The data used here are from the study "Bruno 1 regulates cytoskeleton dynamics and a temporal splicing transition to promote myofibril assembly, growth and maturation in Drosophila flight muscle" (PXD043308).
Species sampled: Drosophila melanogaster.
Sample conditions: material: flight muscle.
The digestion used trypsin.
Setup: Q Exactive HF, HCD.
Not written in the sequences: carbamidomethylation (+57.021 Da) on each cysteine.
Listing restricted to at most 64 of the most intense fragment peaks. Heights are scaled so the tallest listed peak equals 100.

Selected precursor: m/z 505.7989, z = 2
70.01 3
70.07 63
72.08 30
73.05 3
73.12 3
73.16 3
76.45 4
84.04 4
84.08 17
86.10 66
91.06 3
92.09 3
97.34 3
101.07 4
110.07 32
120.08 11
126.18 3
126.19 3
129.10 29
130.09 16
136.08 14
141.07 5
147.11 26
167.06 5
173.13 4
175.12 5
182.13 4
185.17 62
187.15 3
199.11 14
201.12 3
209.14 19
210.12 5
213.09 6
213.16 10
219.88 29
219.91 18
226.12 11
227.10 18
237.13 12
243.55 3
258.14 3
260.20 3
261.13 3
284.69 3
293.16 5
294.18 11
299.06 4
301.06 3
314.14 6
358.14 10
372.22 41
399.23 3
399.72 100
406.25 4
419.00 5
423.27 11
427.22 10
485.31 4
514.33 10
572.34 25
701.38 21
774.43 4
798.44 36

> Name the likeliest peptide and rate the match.
LVPESLPQK
P(correct): 0.99
Alternatives: -

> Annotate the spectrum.
Imm-P	70.07
Imm-V	72.08
Imm-E-H2O	84.04
Imm-K-NH3	84.08
Imm-L/I	86.10
Imm-Q	101.07
y1-H2O	129.10
y1-NH3	130.09
y1	147.11
int(SL-CO)	173.13
a2	185.17
int(PE-CO)	199.11
int(SL)	201.12
b2	213.16
int(PQ)	226.12
int(PE)	227.10
y2-NH3	258.14
int(PES)	314.14
y3	372.22
y7++	399.72
int(PESL)	427.22
y4	485.31
y5	572.34
y6	701.38
y7	798.44

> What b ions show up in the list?
b2.

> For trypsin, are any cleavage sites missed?
No.

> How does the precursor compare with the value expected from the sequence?
Error +2.4 ppm vs. calculated m/z 505.7977.